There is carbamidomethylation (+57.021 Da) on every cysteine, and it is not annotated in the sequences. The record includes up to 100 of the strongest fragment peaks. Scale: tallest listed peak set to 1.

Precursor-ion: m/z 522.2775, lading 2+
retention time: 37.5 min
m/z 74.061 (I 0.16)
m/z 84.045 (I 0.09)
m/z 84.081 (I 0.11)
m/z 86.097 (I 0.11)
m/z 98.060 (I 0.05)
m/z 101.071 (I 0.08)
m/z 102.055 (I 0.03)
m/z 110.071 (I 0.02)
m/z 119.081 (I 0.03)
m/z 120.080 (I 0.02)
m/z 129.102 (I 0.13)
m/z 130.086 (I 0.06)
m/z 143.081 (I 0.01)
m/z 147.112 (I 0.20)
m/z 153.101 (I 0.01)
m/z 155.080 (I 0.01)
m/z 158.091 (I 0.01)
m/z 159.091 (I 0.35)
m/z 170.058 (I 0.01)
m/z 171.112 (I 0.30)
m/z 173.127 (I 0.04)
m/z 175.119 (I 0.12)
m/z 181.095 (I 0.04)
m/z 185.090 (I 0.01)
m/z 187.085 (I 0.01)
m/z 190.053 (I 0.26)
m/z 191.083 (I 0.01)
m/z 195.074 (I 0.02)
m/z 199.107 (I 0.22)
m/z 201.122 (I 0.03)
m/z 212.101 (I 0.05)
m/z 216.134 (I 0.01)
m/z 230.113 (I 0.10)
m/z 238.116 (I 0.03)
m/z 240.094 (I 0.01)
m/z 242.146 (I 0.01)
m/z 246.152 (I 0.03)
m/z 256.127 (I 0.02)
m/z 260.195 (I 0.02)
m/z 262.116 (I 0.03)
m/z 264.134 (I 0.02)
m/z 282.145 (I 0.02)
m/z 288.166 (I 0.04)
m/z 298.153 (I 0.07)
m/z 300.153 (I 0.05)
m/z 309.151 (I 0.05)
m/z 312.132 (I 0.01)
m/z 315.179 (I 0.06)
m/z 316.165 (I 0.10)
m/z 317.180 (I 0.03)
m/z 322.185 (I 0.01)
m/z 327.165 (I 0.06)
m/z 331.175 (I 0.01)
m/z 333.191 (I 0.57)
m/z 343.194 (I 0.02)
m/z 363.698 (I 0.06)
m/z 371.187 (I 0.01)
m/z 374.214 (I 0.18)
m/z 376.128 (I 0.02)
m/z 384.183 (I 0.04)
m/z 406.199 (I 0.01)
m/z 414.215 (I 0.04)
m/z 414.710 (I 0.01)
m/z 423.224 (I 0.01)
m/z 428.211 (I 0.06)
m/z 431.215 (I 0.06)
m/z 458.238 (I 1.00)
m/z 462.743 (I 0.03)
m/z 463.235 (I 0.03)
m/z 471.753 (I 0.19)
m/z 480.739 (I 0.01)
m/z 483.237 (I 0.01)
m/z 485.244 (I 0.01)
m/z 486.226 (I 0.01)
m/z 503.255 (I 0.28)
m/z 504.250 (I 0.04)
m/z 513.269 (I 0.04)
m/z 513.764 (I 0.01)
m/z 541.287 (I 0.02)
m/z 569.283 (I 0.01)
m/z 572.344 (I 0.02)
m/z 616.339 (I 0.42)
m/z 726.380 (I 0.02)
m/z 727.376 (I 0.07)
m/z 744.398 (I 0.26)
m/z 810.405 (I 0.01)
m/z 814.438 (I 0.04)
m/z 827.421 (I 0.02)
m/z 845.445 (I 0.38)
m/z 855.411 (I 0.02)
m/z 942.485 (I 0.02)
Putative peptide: TPTQLEGAAR
Match probability: 0.99
Mods: none | Theoretical neutral mass: 1042.5407 Da | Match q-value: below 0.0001 | Source protein: Metastasis-associated protein MTA2 (Mta2, Q9R190) | Order not shown by the fragments: G7-A8
Fragment assignments: 175.119 (y1) | 246.152 (y2) | 374.214 (y4) | 503.255 (y5) | 616.339 (y6) | 744.398 (y7) | 845.445 (y8) | 423.224 (y8++) | 942.485 (y9) | 471.753 (y9++) | 199.107 (b2) | 300.153 (b3) | 428.211 (b4) | 158.091 (y1-NH3) | 485.244 (y5-H2O) | 486.226 (y5-NH3) | 726.380 (y7-H2O) | 363.698 (y7-H2O++) | 827.421 (y8-H2O) | 414.215 (y8-H2O++) | 414.710 (y8-NH3++) | 462.743 (y9-H2O++) | 463.235 (y9-NH3++) | 181.095 (b2-H2O) | 282.145 (b3-H2O) | 74.061 (a1) | 171.112 (a2) | 513.269 (precursor-H2O++) | 513.764 (precursor-NH3++) | 143.081 (int. AA) | 212.101 (int. TQ-H2O) | 230.113 (int. TQ) | 327.165 (int. PTQ) | 343.194 (int. TQL) | 84.045 (imm E-H2O) | 86.097 (imm L/I) | 101.071 (imm Q) | 102.055 (imm E)

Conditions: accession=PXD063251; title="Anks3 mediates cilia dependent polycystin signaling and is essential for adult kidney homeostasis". The sample material stems from Mus musculus. Sample details: strain: Pkd1 flox/flox; Pax8rtTA; TetOCre; material: primary kidney cell culture; extract: anti-Anks3 immunoprecipitate, 75 kDa gel band. Proteolysis was carried out with trypsin. The data come from Q Exactive Plus.